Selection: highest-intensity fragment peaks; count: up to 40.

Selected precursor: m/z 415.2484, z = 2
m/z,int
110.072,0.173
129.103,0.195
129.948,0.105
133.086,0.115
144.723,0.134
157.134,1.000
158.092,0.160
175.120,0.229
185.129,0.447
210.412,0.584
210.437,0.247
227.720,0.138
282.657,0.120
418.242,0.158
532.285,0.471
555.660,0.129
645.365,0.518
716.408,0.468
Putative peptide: LALNSGVR
Confidence: 99%
Runners-up: none found
Elemental formula: C35H64N12O11; Precursor error: +0.6 ppm; Intensity explained: 64%; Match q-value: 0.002; Taxon: Cupriavidus necator
Fragment matches: {"y1": 175.120, "y4": 418.242, "y5": 532.285, "y6": 645.365, "y7": 716.408, "b2": 185.129, "y1-NH3": 158.092, "a2": 157.134}

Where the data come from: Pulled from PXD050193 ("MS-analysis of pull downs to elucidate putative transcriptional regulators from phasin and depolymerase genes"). The sample was taken from Cupriavidus necator H16. Sample conditions: strain: Re2058/pCB113 (derived from H16); material: promoter pull-down eluate from crude protein extract; medium: mineral salts medium with canola oil and urea; treatment: promoter DNA pull-down. Enzyme: trypsin. The peptides were measured on Q Exactive HF. Fragment m/z values are singly charged equivalents where a charge could be assigned, and as recorded otherwise.